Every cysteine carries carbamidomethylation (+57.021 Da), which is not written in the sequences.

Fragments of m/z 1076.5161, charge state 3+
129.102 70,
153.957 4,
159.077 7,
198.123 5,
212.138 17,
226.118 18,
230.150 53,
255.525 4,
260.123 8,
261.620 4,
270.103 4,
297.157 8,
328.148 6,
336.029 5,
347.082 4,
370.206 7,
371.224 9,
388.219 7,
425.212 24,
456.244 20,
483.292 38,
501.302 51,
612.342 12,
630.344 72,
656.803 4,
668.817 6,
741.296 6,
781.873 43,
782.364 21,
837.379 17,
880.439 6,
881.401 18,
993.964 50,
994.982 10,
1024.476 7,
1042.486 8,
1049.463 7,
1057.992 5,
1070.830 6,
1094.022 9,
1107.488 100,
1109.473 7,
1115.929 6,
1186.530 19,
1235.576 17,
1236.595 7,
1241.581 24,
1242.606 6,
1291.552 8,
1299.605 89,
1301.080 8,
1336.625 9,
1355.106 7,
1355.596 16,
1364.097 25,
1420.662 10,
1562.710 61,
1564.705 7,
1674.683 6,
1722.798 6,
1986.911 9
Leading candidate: SATKLEPEGEAQPQAQPETKPEGTAMQMSR (90%)
Theoretical neutral mass: 3226.5234 Da
Mass error: +0.9 ppm
Intensity explained: 80%
Bonds covered: 14 of 29
Species: Homo sapiens
Order taken from the database: S1-A2, P7-E8, G9-E10, P13-Q16, P17-E18, P21-E22, G23-R30
Labelled peaks:
129.102 70 "none",
153.957 4 "none",
159.077 7 "b2",
198.123 5 "int. QP-CO",
212.138 17 "int. TK-H2O",
226.118 18 "int. QP",
230.150 53 "int. TK",
255.525 4 "none",
260.123 8 "b3",
261.620 4 "none",
270.103 4 "none",
297.157 8 "none",
328.148 6 "int. PET",
336.029 5 "none",
347.082 4 "none",
370.206 7 "b4-H2O",
371.224 9 "int. KLE",
388.219 7 "b4",
425.212 24 "int. AQPQ",
456.244 20 "int. PETK",
483.292 38 "b5-H2O",
501.302 51 "b5",
612.342 12 "b6-H2O",
630.344 72 "b6",
656.803 4 "none",
668.817 6 "y12²⁺",
741.296 6 "none",
781.873 43 "y14²⁺",
782.364 21 "none",
837.379 17 "y15-NH3²⁺",
880.439 6 "none",
881.401 18 "y8",
993.964 50 "y18²⁺",
994.982 10 "none",
1024.476 7 "b10-H2O",
1042.486 8 "b10",
1049.463 7 "y19-NH3²⁺",
1057.992 5 "y19²⁺",
1070.830 6 "prec-NH3³⁺",
1094.022 9 "none",
1107.488 100 "y10",
1109.473 7 "none",
1115.929 6 "none",
1186.530 19 "y22²⁺",
1235.576 17 "y11",
1236.595 7 "none",
1241.581 24 "b12",
1242.606 6 "none",
1291.552 8 "none",
1299.605 89 "y24²⁺",
1301.080 8 "none",
1336.625 9 "y12",
1355.106 7 "y25-H2O²⁺",
1355.596 16 "y25-NH3²⁺",
1364.097 25 "y25²⁺",
1420.662 10 "y26²⁺",
1562.710 61 "y14",
1564.705 7 "none",
1674.683 6 "none",
1722.798 6 "none",
1986.911 9 "y18"

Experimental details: Taxon: Homo sapiens. Sample conditions: material: ejaculated spermatozoa. The enzyme used for digestion was trypsin. Peptides were fragmented with HCD.